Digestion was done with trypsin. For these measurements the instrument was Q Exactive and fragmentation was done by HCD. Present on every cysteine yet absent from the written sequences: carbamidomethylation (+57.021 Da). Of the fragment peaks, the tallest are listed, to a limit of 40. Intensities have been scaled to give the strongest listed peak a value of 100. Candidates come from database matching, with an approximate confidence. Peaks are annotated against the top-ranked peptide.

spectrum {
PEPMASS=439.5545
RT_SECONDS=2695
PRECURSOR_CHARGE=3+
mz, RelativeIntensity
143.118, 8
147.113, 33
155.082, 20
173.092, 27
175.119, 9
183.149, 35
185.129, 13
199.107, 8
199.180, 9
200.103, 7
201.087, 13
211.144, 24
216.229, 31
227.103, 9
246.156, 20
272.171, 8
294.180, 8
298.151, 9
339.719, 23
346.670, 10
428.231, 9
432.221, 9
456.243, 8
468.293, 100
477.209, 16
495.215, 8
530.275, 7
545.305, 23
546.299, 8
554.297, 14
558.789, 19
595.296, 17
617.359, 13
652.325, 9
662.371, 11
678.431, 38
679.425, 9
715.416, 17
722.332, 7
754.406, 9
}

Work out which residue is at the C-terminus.
Lysine (K)

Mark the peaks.
ion	m/z
y1	147.11
a2	173.09
y10 2+	558.79
b2	201.09
y5	617.36
y6	754.41
y7 2+	428.23
y9 2+	530.28

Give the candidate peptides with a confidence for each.
AEGGFTHDELLK
Estimated probability: 0.99

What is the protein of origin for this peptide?
Ribosomal RNA processing 1 (RRP1, Q148H9), residues 43 to 54 (other genes whose proteins hold it: 1).